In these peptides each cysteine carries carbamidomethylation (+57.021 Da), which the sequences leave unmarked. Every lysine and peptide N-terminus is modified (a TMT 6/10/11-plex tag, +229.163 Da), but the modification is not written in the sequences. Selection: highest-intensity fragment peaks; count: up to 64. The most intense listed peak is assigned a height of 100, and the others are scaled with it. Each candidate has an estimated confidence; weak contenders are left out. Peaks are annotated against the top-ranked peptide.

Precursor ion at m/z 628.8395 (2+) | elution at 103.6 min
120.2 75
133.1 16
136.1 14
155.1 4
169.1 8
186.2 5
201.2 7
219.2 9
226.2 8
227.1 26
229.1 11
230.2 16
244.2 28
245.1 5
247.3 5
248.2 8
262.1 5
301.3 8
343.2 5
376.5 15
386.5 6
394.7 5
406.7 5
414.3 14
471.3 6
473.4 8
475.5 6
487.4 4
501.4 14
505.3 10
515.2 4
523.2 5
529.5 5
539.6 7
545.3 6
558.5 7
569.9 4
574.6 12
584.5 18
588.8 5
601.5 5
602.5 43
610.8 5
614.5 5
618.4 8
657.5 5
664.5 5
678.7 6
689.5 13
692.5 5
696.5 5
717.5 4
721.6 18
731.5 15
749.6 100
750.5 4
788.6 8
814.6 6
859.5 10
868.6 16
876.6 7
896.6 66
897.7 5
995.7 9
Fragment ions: 133.1 is y1; 262.1 is y2; 301.3 is b1; 414.3 is b2; 501.4 is b3; 602.5 is b4; 749.6 is b5; 896.6 is b6; 995.7 is b7; 244.2 is y2-18; 343.2 is y3-18; 584.5 is b4-18; 731.5 is b5-18; 386.5 is a2; 473.4 is a3; 721.6 is a5; 868.6 is a6; 120.2 is immonium F; 750.5 is b5 isotope; 897.7 is b6 isotope
Proposed sequence: ALSTFFVEN
Assignment confidence: 99%
Modified residues: only the fixed ones
Formula: C56[13C]4H90N11[15N]O17
Mass error: -0.6 ppm
Matched intensity: 59%
Cleavages seen: 8 of 8
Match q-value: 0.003
Organism: Homo sapiens
Precursor neutral mass: 1255.664 Da
Termini: one end was not made by the enzyme
Order taken from the database: none

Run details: The sample was taken from Homo sapiens. The proteins underwent trypsin digestion. Acquisition: HCD on Orbitrap Fusion. MS2 resolution: low (0.5 m/z tolerance).